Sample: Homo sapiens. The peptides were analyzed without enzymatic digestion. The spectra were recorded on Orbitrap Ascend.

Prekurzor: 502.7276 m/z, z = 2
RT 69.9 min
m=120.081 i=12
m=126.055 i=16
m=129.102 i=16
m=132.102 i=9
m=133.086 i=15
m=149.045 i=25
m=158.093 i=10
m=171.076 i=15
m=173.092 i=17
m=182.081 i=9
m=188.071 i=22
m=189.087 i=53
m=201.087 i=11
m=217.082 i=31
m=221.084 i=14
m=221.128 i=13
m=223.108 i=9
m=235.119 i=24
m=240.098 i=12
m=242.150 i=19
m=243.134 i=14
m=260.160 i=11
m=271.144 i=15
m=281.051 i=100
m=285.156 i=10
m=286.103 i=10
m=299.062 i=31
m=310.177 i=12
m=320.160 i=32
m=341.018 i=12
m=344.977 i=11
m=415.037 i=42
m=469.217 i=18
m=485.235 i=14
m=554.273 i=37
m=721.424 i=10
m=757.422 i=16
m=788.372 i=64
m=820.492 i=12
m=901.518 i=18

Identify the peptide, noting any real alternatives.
{"SESFPHPGF": 0.99}

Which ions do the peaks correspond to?
788.372  y7
189.087  a2
554.273  y5
320.160  y3
217.082  b2
469.217  internal SFPH
120.081  imm F
286.103  b3-H2O
223.108  y2

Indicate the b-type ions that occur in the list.
b2.

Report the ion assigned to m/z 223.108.
The peak at m/z 223.108 is y2: the last 2 residues (GF), charge 1+.

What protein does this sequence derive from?
Kallikrein-1 (KLK1, P06870), residues 93 to 101.